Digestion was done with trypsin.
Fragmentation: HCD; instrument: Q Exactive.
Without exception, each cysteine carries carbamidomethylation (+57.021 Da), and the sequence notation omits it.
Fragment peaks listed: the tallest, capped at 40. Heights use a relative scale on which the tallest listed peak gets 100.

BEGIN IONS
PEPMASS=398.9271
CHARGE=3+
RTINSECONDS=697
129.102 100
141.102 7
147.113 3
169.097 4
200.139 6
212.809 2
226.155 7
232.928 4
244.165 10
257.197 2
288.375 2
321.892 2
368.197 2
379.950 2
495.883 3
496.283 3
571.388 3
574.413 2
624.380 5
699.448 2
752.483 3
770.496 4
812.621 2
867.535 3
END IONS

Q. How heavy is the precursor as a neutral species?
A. With 1.00728 as the proton mass, (m/z − 1.00728) × 3 = 1193.759 Da.

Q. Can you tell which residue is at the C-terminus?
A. Lysine [K].

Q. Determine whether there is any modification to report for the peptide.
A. No, nothing to report.

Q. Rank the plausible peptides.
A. AKKPAGAAKKPK (very strong)

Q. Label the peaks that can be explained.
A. 129.102 y1-H2O; 147.113 y1; 200.139 b2; 226.155 y2-H2O; 244.165 y2; 496.283 PAGAAK internal; 571.388 y5; 624.380 b7; 699.448 y7; 770.496 y8; 867.535 y9

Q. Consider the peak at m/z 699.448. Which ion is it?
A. The peak at m/z 699.448 is assigned to y7, which represents the last 7 residues (GAAKKPK), charge 1+.

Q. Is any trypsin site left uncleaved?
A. Cleavage was missed after K2 and K9, for a total of 2.